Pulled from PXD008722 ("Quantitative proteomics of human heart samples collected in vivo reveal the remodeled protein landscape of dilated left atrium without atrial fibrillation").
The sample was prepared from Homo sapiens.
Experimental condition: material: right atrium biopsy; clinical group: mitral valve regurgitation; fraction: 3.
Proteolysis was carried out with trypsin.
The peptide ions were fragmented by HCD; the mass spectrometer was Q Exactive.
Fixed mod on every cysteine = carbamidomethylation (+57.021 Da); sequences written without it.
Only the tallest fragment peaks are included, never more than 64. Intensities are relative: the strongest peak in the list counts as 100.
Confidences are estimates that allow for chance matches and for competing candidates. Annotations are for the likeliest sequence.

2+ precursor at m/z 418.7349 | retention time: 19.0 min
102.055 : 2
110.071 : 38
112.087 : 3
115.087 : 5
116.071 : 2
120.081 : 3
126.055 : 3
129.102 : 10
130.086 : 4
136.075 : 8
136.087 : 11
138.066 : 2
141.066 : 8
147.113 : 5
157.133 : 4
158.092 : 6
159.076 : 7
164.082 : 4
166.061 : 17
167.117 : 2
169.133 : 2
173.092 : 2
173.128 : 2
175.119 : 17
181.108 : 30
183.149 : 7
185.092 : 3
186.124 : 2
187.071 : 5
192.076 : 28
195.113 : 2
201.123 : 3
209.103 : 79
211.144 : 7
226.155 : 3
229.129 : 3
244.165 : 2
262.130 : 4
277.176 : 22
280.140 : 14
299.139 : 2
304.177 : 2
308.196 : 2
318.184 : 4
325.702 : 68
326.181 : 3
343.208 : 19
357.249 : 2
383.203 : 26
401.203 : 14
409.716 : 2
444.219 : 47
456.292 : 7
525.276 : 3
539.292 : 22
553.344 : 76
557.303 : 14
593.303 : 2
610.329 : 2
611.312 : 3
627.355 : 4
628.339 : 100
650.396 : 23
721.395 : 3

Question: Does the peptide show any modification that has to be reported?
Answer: No modification to report.

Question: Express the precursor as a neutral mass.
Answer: (m/z − 1.00728) × 2 = 835.455 Da.

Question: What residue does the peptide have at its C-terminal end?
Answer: That is arginine (R).

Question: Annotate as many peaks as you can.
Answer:
- 175.119: y1 +R
- 343.208: y3 +PA
- 456.292: y4 +L
- 553.344: y5 +P
- 277.176: y5^2
- 650.396: y6 +P
- 325.702: y6^2
- 187.071: b2 +AD
- 158.092: y1-NH3
- 229.129: y2-NH3
- 326.181: y3-NH3
- 159.076: a2
- 308.196: int PPL
- 112.087: imm R-NH3

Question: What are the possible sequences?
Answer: ADPPLPAR
P(correct): 98%

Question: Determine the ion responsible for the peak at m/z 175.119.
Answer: For m/z 175.119, the assignment is y1: the last residue (R), charge 1+.